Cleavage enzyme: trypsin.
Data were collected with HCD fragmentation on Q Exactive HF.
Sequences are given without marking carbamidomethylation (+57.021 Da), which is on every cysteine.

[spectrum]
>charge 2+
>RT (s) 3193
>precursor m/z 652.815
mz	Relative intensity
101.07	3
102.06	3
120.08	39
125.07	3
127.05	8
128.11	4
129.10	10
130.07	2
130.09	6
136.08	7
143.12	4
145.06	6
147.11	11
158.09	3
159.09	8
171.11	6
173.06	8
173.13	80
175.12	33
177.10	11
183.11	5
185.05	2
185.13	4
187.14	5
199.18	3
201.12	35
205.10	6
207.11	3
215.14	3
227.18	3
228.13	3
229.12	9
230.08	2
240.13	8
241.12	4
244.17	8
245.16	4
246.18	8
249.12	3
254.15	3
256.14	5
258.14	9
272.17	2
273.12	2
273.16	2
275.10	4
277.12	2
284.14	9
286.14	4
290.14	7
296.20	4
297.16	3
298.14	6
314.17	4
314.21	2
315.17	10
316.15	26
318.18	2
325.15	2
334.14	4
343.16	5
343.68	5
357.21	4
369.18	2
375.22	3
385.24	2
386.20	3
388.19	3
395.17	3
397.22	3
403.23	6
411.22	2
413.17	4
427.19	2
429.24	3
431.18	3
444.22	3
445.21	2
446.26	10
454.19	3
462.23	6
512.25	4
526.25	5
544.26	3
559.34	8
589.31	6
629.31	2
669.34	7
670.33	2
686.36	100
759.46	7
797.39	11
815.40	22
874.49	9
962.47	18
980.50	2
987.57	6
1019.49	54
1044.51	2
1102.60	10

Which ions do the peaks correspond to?
imm. E 102.06, imm. F 120.08, GL-CO internal 143.12, a(2) 145.06, y(1)-NH3 158.09, imm. W 159.09, GL internal 171.11, b(2) 173.06, y(1) 175.12, GF-CO internal 177.10, LD-CO internal 201.12, GF internal 205.10, GLG internal 228.13, LD internal 229.12, FE-CO internal 249.12, PW-CO internal 256.14, a(3) 258.14, y(2)-NH3 273.12, FE internal 277.12, PW internal 284.14, b(3) 286.14, y(2) 290.14, a(4) 315.17, LGF internal 318.18, b(4)-H2O 325.15, GFE internal 334.14, b(4) 343.16, y(5)++ 343.68, y(3)-NH3 386.20, PWL internal 397.22, y(3) 403.23, PWLD internal 512.25, y(4) 589.31, y(5)-NH3 669.34, y(5) 686.36, y(6)-H2O 797.39, y(6) 815.40, y(7) 962.47, y(8) 1019.49

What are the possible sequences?
N(deam)GLGFEPWLDR, secure, 98%

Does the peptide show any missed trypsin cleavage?
Missed cleavages: none.

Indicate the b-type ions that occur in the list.
b2, b3 and b4.

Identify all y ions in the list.
y1, y2, y3, y4, y5, y6, y7 and y8.

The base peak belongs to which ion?
Ion y(5) is the peak at m/z 686.36: the last 5 residues (PWLDR), charge 1+.